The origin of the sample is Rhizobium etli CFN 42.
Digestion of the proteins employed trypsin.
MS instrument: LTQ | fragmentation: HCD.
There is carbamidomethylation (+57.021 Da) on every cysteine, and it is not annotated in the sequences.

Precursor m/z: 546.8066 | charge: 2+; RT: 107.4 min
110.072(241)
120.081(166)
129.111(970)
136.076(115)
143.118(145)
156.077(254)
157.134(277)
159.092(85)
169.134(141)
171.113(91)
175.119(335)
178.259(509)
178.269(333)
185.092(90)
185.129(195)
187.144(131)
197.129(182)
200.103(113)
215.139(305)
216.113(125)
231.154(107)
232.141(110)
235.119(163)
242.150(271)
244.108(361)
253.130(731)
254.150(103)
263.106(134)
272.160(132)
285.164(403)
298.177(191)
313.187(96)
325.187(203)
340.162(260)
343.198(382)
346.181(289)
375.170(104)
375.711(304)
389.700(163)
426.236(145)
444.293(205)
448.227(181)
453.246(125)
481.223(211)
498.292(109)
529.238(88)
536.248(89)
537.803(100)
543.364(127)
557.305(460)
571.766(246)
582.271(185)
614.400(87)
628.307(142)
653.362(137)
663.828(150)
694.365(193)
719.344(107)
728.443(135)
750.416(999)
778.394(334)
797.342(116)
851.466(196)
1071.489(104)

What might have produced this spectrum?
- AGLTPSLISPH	0.99

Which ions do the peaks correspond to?
110.072 [imm H], 156.077 [y1], 235.119 [y2-H2O], 242.150 [b3], 253.130 [y2], 254.150 [GLT-H2O internal], 272.160 [GLT internal], 298.177 [PSL internal], 325.187 [b4-H2O], 340.162 [y3], 343.198 [b4], 375.711 [y7++], 426.236 [y8++], 453.246 [y4], 498.292 [PSLIS internal], 537.803 [parent-H2O++], 653.362 [y6], 750.416 [y7], 851.466 [y8]

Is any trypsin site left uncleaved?
Zero.

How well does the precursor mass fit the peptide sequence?
The calculated value is m/z 546.8060, and the resulting error is +1.0 ppm.

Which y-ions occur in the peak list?
y1, y2, y3, y4, y6, y7 and y8.

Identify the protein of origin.
Tyrosine recombinase XerD (xerD, Q2K3L1), residues 312 to 322.